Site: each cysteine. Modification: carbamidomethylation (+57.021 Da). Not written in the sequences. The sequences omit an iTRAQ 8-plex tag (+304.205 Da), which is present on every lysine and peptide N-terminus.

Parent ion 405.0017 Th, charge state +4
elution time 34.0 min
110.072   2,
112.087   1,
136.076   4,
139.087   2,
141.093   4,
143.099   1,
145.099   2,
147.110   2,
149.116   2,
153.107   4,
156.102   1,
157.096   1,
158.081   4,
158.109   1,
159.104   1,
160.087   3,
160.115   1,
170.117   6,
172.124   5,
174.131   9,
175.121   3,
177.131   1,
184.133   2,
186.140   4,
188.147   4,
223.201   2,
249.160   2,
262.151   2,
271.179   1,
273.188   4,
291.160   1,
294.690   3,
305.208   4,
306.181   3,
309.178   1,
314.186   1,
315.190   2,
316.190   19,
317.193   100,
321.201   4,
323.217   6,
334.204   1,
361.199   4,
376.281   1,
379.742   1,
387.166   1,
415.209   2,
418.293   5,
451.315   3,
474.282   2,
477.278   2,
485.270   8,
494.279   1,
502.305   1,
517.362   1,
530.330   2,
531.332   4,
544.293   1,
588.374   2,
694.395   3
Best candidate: LVLNDGIHK
Conf.: probable
Modified residues: only the fixed ones
Monoisotopic mass: 1615.9871 Da
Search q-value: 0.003
Assignments: 451.315 y_1, 588.374 y_2, 294.690 y_2 2+, 379.742 y_4 2+, 494.279 y_6 2+, 418.293 b_1, 517.362 b_2, 485.270 y_6-H2O 2+, 110.072 H immonium, 305.208 tag ion

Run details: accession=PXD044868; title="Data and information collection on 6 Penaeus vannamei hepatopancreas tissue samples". The origin of the sample is Penaeus vannamei. Sample details: material: hepatopancreas; treatment: white spot syndrome virus infection; time: 12 h post infection. The peptides result from digestion with trypsin. Instrument = Q Exactive HF.